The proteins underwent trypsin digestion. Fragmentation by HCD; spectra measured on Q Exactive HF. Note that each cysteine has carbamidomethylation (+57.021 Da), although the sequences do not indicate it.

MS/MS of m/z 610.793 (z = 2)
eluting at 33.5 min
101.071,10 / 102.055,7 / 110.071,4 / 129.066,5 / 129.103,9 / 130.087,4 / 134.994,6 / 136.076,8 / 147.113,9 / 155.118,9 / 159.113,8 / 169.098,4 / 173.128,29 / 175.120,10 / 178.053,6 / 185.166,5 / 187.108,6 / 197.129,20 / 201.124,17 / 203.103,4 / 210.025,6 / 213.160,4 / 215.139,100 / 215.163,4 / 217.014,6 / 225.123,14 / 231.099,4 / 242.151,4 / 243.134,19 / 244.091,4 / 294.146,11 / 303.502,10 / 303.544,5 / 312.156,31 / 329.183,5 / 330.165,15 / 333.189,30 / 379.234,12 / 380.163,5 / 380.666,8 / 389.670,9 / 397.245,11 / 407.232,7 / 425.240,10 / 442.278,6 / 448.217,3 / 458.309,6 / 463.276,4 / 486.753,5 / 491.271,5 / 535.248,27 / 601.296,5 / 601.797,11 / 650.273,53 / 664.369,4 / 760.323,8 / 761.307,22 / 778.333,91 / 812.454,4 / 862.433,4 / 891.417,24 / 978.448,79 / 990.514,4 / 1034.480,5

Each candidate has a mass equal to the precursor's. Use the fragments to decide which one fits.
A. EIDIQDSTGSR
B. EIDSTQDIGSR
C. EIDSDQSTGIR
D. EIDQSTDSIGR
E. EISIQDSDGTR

EISIQDSDGTR, labeled E. Counting the matched b and y ions gives 3 for A, 3 for B, 3 for C, 3 for D and 11 for E.

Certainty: 99%
Fragment matches:
immonium Q: 101.07
a1: 102.06
int(IS-CO): 173.13
y1: 175.12
int(IS): 201.12
a2: 215.14
b2-H2O: 225.12
int(IQ): 242.15
b2: 243.13
int(QD): 244.09
b3-H2O: 312.16
int(SIQ): 329.18
b3: 330.17
y3: 333.19
y7-H2O(2+): 380.67
y7(2+): 389.67
b4-H2O: 425.24
y4: 448.22
y5: 535.25
y6: 650.27
y7-H2O: 760.32
y7-NH3: 761.31
y7: 778.33
y8: 891.42
y9: 978.45